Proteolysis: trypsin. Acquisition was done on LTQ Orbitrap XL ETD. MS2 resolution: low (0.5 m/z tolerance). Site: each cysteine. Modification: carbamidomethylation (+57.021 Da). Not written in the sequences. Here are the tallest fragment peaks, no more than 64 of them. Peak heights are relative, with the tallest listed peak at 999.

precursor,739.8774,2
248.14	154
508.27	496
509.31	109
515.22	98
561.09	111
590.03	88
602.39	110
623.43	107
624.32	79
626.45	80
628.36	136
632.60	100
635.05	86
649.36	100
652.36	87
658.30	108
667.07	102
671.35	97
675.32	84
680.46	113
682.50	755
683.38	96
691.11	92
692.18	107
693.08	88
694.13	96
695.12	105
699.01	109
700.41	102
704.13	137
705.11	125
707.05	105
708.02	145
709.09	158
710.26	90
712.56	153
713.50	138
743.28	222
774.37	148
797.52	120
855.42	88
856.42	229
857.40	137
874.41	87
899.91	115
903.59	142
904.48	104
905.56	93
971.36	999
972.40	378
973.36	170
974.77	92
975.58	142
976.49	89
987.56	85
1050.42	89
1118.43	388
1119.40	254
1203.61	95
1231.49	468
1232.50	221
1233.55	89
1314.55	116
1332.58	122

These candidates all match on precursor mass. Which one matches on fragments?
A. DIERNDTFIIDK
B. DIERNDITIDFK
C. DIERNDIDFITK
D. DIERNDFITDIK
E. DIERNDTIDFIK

Which one? C, DIERNDIDFITK. Matched b and y ions per candidate: 7 for A, 8 for B, 13 for C, 6 for D and 7 for E.

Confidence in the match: 99%
Annotation: 971.36: b8+; 682.50: y11++; 508.27: y4+; 1231.49: b10+; 1118.43: b9+; 972.40: b8+ 13C; 1119.40: b9+ 13C; 856.42: b7+; 743.28: b6+; 1232.50: b10+ 13C; 248.14: y2+; 857.40: b7+ 13C; 628.36: b5+; 1332.58: b11+; 1314.55: b11-H2O+; 509.31: y4+ 13C; 623.43: y5+